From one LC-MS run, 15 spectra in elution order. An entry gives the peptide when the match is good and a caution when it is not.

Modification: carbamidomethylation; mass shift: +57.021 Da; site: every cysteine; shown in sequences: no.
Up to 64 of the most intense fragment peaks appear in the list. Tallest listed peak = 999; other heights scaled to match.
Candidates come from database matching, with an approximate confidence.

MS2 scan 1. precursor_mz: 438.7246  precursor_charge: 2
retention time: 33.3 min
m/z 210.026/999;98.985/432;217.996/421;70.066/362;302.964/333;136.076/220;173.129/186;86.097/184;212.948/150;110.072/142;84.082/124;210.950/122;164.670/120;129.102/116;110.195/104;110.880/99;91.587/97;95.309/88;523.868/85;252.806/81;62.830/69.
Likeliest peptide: none found
Neutral mass: 875.435 Da

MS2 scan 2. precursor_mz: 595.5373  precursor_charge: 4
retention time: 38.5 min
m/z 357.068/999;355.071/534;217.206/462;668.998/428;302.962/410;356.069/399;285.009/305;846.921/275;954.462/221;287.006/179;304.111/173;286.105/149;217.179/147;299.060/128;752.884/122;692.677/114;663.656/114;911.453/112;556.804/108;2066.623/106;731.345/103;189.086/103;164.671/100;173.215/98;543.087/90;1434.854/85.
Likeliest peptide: STDAPSQSTGDRKTGSVGSWGAAR
Confidence: 90%
PTMs: none
Elemental formula: C96H155N33O38
Monoisotopic mass: 2378.1211 Da
Mass error: -0.4 ppm
Bond coverage: 6 of 23
Neutral mass: 2378.120 Da
Fragment ions:
752.884  y15(2+)
846.921  y17(2+)
954.462  y19(2+)
668.998  y20(3+)
692.677  y21(3+)
189.086  b2
304.111  b3
286.105  b3-18

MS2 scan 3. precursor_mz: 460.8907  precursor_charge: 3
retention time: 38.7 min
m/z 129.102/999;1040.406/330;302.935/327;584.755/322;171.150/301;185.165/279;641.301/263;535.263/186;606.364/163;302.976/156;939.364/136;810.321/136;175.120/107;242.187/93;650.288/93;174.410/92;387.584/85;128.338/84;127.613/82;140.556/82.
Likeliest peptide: VLKTECDSWSR
Confidence: 99%
PTMs: only the fixed ones
Elemental formula: C58H93N17O20S
Monoisotopic mass: 1379.6503 Da
Mass error: -0.1 ppm
Bond coverage: 8 of 10
Neutral mass: 1379.650 Da
Fragment ions:
175.120  y1
535.263  y4
650.288  y5
810.321  y6
939.364  y7
1040.406  y8
584.755  y9(2+)
641.301  y10(2+)
185.165  a2
242.187  int. LK

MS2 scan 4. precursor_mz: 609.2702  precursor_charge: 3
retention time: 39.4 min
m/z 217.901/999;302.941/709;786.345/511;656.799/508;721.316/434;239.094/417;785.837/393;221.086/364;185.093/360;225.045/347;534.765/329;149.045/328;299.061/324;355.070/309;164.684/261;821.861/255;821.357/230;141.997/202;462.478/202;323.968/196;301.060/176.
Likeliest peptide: [Acetyl]-AAAEEEDGGPEGPNRER
Confidence: 90%
PTMs: acetylation on the N-terminus
Elemental formula: C72H112N24O32
Monoisotopic mass: 1824.7874 Da
Mass error: +0.7 ppm
Bond coverage: 5 of 16
Neutral mass: 1824.789 Da
Fragment ions:
534.765  y10(2+)
656.799  y12(2+)
721.316  y13(2+)
785.837  y14(2+)
821.357  y15(2+)
185.093  b2
786.345  y14(2+) iso1
821.861  y15(2+) iso1

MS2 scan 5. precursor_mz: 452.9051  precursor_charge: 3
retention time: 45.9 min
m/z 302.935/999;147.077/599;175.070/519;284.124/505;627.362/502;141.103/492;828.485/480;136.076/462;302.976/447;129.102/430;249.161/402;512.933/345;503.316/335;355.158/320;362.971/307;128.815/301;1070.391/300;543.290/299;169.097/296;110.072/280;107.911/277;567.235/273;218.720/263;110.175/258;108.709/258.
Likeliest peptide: SSPADAPDIDKLK
Confidence: 90%
PTMs: none
Elemental formula: C58H97N15O22
Monoisotopic mass: 1355.6933 Da
Mass error: +0.2 ppm
Bond coverage: 4 of 12
Neutral mass: 1355.693 Da
Fragment ions:
503.316  y4
828.485  y7
543.290  y10(2+)
175.070  b2
129.102  y1-18
147.077  a2
284.124  int. PAD
355.158  int. PADA

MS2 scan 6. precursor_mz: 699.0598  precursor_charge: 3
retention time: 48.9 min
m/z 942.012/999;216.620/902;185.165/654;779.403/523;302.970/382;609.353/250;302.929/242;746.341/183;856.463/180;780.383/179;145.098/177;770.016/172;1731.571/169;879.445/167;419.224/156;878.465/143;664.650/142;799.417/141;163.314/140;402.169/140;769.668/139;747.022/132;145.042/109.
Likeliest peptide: VITALVERTPHVPYRESK
Confidence: 60%
Neutral mass: 2094.158 Da
Fragment ions:
779.403  y6
878.465  y7
799.417  y13(2+)
942.012  y16(2+)
609.353  b11(2+)
185.165  a2

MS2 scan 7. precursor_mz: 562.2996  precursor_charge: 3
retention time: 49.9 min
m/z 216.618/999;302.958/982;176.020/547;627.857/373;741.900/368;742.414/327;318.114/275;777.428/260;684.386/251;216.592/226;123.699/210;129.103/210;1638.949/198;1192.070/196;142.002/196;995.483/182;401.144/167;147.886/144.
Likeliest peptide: MADLQQVAPEATVRR
Confidence: 90%
PTMs: none
Elemental formula: C70H121N23O23S
Monoisotopic mass: 1683.8726 Da
Mass error: +2.6 ppm
Bond coverage: 4 of 14
Neutral mass: 1683.877 Da
Fragment ions:
627.857  y11(2+)
684.386  y12(2+)
741.900  y13(2+)
777.428  y14(2+)
318.114  b3

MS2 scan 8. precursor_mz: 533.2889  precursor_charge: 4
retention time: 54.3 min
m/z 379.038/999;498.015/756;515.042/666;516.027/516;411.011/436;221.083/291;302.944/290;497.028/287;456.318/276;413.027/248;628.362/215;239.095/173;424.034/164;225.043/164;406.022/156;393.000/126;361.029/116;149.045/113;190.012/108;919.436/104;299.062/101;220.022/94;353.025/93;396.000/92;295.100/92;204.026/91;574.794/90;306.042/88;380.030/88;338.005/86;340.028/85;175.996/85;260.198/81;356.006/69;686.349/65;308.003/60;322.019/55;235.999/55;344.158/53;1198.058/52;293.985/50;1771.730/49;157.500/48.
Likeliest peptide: THRETFFKTPGSLGDPVLK
Confidence: 90%
PTMs: none
Elemental formula: C97H152N26O28
Monoisotopic mass: 2129.1269 Da
Mass error: -0.2 ppm
Bond coverage: 5 of 18
Neutral mass: 2129.126 Da
Fragment ions:
260.198  y2
456.318  y4
628.362  y6
919.436  b7
574.794  b9(2+)
686.349  b12-18(2+)

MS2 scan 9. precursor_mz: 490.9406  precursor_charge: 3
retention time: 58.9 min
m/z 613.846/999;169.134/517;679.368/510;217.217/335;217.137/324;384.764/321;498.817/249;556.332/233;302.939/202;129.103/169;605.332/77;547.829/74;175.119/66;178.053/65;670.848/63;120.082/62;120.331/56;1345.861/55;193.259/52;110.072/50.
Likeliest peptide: LMDDLDKVLRPR
Confidence: 99%
PTMs: none
Elemental formula: C63H111N19O19S
Monoisotopic mass: 1469.8024 Da
Mass error: -1.7 ppm
Bond coverage: 6 of 11
Neutral mass: 1469.800 Da
Fragment ions:
175.119  y1
384.764  y6(2+)
498.817  y8(2+)
556.332  y9(2+)
613.846  y10(2+)
679.368  y11(2+)
605.332  y10-17(2+)
670.848  y11-17(2+)
217.137  a2

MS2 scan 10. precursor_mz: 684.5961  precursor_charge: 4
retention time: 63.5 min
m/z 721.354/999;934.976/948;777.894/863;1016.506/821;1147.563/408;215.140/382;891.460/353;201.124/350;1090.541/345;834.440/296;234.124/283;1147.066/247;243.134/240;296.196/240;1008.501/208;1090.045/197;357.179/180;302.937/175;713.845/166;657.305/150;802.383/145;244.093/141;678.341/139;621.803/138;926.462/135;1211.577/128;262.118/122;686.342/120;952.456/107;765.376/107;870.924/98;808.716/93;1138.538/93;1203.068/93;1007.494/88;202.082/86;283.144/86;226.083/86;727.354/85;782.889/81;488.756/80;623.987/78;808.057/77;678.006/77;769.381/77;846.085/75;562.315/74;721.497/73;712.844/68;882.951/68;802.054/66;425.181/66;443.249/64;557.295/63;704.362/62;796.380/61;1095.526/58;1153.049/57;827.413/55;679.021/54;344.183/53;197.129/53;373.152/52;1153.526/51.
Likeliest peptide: VTLENFYSNLIAQHEEREMRQK
Confidence: 99%
PTMs: none
Elemental formula: C118H187N35O38S
Monoisotopic mass: 2734.3497 Da
Mass error: +2.0 ppm
Bond coverage: 14 of 21
Neutral mass: 2734.355 Da
Fragment ions:
562.315  y4
488.756  y7(2+)
621.803  y9(2+)
721.354  y11(2+)
777.894  y12(2+)
834.440  y13(2+)
891.460  y14(2+)
934.976  y15(2+)
1016.506  y16(2+)
678.006  y16(3+)
1090.045  y17(2+)
1147.066  y18(2+)
1211.577  y19(2+)
808.057  y19(3+)
201.124  b2
443.249  b4
557.295  b5
704.362  b6
1153.049  b19(2+)
712.844  y11-17(2+)
769.381  y12-17(2+)
882.951  y14-17(2+)
926.462  y15-17(2+)
1007.494  y16-18(2+)
1138.538  y18-17(2+)
1203.068  y19-17(2+)
296.196  b3-18
197.129  int. TL-18
202.082  int. SN
215.140  int. TL
226.083  int. EN-18
234.124  int. NF-28
243.134  int. LE
244.093  int. EN
262.118  int. NF
344.183  int. TLE
357.179  int. LEN
425.181  int. NFY
678.341  y16(3+) iso1
1090.541  y17(2+) iso1
1147.563  y18(2+) iso1

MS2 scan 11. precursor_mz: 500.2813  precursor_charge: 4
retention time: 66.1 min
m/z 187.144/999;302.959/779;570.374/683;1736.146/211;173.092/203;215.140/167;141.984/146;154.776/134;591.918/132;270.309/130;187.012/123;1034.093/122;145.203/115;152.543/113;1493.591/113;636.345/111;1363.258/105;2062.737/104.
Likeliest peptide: TLAEIAKVELDNMPLRGK
Confidence: 60%
Neutral mass: 1997.096 Da
Fragment ions:
570.374  y5
636.345  y11(2+)
215.140  b2
187.144  a2

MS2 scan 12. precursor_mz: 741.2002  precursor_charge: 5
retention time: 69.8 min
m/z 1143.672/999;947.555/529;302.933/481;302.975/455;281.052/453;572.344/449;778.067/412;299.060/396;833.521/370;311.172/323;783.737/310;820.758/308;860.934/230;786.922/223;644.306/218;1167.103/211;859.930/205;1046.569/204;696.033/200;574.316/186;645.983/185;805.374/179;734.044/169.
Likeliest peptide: IQHGWKEGNGPVTQWKGTVLDQVPVNPSLYLIK
Confidence: 60%
Neutral mass: 3700.965 Da
Fragment ions:
833.521  y7
947.555  y8
1143.672  y10
572.344  y10(2+)
859.930  b15(2+)
778.067  b21(3+)
820.758  b22(3+)
311.172  int. PVN

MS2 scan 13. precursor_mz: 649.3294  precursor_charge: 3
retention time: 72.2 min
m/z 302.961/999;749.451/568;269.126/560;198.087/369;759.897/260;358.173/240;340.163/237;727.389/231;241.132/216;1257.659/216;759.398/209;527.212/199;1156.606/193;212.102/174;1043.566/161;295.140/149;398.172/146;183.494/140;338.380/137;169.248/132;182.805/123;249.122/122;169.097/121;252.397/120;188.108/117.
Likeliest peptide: no peptide assigned
Neutral mass: 1944.966 Da

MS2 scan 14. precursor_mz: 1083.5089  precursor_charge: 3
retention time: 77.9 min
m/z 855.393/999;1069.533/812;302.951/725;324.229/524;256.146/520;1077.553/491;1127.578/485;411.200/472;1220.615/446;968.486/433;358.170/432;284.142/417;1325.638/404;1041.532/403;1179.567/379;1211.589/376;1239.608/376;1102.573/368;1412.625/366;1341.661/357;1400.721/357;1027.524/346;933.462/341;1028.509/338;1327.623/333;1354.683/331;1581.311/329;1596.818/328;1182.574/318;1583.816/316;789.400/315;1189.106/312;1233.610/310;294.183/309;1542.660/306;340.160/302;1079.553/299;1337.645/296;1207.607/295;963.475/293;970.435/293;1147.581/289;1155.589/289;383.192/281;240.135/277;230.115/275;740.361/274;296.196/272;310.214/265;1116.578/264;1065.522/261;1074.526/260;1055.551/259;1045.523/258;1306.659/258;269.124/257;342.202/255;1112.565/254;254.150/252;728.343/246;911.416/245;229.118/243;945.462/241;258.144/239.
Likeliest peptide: not identified
Neutral mass: 3247.505 Da

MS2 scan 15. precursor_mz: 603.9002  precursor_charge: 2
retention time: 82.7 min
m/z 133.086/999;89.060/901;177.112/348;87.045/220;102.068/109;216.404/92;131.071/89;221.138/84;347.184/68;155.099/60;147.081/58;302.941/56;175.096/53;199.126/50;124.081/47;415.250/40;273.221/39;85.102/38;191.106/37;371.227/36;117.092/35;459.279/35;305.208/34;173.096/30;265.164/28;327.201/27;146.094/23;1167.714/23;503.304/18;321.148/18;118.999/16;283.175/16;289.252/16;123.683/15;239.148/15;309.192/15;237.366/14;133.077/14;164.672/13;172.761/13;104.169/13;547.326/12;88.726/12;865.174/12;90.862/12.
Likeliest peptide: no peptide assigned
Neutral mass: 1205.786 Da

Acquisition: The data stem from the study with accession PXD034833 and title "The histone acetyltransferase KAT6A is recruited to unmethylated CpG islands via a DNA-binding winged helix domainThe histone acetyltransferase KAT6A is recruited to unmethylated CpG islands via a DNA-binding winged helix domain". Source organism: Homo sapiens. Digestion protease: trypsin. Fragment spectra were generated by HCD and measured on Q Exactive HF.